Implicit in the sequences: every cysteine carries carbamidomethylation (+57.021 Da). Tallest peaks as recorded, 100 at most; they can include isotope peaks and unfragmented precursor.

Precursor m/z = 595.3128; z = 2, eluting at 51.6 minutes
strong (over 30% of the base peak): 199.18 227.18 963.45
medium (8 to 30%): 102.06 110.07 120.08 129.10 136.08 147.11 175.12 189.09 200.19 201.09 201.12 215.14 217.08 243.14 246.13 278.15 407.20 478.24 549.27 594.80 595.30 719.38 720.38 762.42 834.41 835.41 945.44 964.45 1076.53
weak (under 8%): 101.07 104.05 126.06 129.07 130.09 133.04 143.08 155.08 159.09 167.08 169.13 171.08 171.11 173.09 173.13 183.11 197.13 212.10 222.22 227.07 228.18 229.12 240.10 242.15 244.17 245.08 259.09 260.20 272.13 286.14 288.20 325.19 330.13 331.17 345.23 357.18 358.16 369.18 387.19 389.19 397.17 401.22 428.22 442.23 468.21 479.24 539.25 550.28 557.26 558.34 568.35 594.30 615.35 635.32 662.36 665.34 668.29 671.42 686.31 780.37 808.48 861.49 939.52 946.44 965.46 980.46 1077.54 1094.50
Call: LLEN[Deamidated]GLAAEMK (confidence 99%)
Modifications: deamidation on N4 | Chemical formula: C51H88N12O18S | Share of listed intensity explained: 63% | Backbone bonds with an ion: 10 of 10 | Protein's organism: Homo sapiens | Order not shown by the fragments: none
Peak labels: imm. E 102.06; imm. M 104.05; y_1-18 129.10; y_1-17 130.09; internal AA 143.08; y_1 147.11; internal GL 171.11; internal AE-28 173.09; a_2 199.18; a_2+i 200.19; internal AE 201.09; internal LE-28 215.14; internal EN[Deamidated]-28 217.08; internal EN[Deamidated]-18 227.07; b_2 227.18; b_2+i 228.18; internal GLA 242.15; internal LE 243.14; internal EN[Deamidated] 245.08; internal AAE 272.13; y_2 278.15; internal N[Deamidated]GL 286.14; internal N[Deamidated]GLA 357.18; internal LEN[Deamidated] 358.16; y_3-18 389.19; y_3 407.20; y_4 478.24; y_4+i 479.24; y_5 549.27; y_5+i 550.28; y_6 662.36; y_7 719.38; y_7+i 720.38; y_8 834.41; y_8+i 835.41; y_9-18 945.44; y_9-18+i 946.44; y_9 963.45; y_9+i 964.45; y_9+2i 965.46; y_10 1076.53; y_10+i 1077.54

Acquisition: Sample source (organism): Homo sapiens. Recorded for this sample: material: kidney tissue; method: LC-MS/MS, Q Exactive HF. How were the ions fragmented? By HCD.